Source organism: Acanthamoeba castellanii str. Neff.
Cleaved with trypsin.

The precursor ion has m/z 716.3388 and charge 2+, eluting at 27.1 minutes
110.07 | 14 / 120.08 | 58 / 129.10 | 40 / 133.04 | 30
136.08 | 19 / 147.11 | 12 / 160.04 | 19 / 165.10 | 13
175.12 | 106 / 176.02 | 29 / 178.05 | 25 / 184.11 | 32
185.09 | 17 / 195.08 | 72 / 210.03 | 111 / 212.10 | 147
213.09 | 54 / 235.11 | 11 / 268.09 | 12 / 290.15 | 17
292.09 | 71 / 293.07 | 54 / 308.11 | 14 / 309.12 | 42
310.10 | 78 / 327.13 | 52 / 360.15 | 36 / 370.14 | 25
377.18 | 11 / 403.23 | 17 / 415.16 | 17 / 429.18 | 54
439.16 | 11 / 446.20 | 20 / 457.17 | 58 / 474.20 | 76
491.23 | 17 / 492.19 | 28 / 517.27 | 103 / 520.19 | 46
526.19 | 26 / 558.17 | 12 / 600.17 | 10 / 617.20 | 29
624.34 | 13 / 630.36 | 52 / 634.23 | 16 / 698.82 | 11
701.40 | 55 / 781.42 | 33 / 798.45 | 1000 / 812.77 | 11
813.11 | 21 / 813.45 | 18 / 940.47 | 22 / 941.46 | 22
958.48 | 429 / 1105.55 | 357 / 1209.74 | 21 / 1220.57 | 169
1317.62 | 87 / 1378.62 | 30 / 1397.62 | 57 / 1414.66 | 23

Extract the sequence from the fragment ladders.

For the precursor at m/z 716.3388 in charge state 2+, the neutral mass is 1430.663 Da.

y ions: C-terminus first, starting mass water plus a proton (19.018):
y1 175.12: +156.10 = R
y2 290.15: +115.03 = D
y3 403.23: +113.08 = L/I
y4 517.27: +114.04 = N
y5 630.36: +113.09 = L/I
y6 701.40: +71.04 = A
y7 798.45: +97.05 = P
y8 958.48: +160.03 = C(+57.02)
y9 1105.55: +147.07 = F
y10 1220.57: +115.02 = D
y11 1317.62: +97.05 = P
Going from the last y ion to the whole peptide (MH+): 114.05 = N

In the b series, reading runs from the N-terminus and begins at a proton (1.007):
b2 212.10: +211.09 = a gap, perhaps N + P
b3 327.13: +115.03 = D
b4 474.20: +147.07 = F
b5 634.23: +160.03 = C(+57.02)

The spectrum is assigned to NPDFC(+57.02)PAINLDR, calculated mass 1430.661 Da. These steps cannot tell L from I.

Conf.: 99%
Assigned peaks: 120.08 -> immonium F | 133.04 -> immonium C(cam) | 175.12 -> y1 | 184.11 -> a2 | 185.09 -> PD-CO internal | 195.08 -> b2-NH3 | 212.10 -> b2 | 213.09 -> PD internal | 290.15 -> y2 | 308.11 -> FC(+57.02) internal | 309.12 -> b3-H2O | 310.10 -> b3-NH3 | 327.13 -> b3 | 360.15 -> PDF internal | 403.23 -> y3 | 446.20 -> a4 | 457.17 -> b4-NH3 | 474.20 -> b4 | 517.27 -> y4 | 520.19 -> PDFC(+57.02) internal | 617.20 -> b5-NH3 | 624.34 -> PAINLD internal | 630.36 -> y5 | 634.23 -> b5 | 701.40 -> y6 | 781.42 -> y7-NH3 | 798.45 -> y7 | 940.47 -> y8-H2O | 941.46 -> y8-NH3 | 958.48 -> y8 | 1105.55 -> y9 | 1220.57 -> y10 | 1317.62 -> y11